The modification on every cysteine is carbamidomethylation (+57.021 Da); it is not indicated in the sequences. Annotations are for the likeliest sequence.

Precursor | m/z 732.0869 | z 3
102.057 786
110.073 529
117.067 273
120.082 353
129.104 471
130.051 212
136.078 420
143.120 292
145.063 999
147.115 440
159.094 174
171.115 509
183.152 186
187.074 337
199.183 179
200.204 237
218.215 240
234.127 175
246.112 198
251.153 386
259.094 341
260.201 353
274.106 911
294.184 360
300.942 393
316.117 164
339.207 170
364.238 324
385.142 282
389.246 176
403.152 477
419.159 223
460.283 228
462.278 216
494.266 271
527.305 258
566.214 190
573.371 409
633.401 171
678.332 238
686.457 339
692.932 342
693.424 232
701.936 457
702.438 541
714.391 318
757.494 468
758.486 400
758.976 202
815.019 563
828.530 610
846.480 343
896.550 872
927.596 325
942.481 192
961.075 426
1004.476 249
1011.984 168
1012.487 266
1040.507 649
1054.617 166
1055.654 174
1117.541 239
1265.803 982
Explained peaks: y1+ at 147.115 | y2+ at 260.201 | y3+ at 389.246 | y4+ at 460.283 | y5+ at 573.371 | y6+ at 686.457 | y7+ at 757.494 | y8+ at 828.530 | y9+ at 927.596 | y10+ at 1055.654 | y12+ at 1265.803 | y12++ at 633.401 | y13++ at 701.936 | y14++ at 758.486 | y15++ at 815.019 | y16++ at 896.550 | y17++ at 961.075 | b2+ at 145.063 | b3+ at 274.106 | b4+ at 403.152 | b5+ at 566.214 | y1-H2O+ at 129.104 | y13-H2O++ at 692.932 | y13-NH3++ at 693.424 | b4-H2O+ at 385.142 | a2+ at 117.067 | a3+ at 246.112 | VA-CO internal at 143.120 | VA internal at 171.115 | GE internal at 187.074 | IH internal at 251.153 | EE internal at 259.094 | GEE internal at 316.117 | PIQ internal at 339.207 | IIH internal at 364.238 | YIIH internal at 527.305 | Imm-E at 102.057 | Imm-H at 110.073 | Imm-Y at 136.078 | y13++ isotope at 702.438
Hits:
#1 SGEEYIIHPIQVAAILAELK (99%)
Precursor error: +15.6 ppm | Explained intensity: 73% | Backbone bonds with an ion: 17 of 19 | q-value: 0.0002 | From protein: GTP diphosphokinase (RAK27_05020, A0AAW9JR63) | Protein positions: 46-65

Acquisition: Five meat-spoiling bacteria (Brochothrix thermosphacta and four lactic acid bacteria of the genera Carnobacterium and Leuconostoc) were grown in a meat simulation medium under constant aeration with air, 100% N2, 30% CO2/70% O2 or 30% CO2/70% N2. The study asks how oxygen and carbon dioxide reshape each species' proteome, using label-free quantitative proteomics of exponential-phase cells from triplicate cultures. Sample details: material: bacterial cells; medium: meat simulation medium; time: exponential growth phase. The digestion used trypsin. Fragmentation was carried out by HCD, with Q Exactive HF-X as the instrument.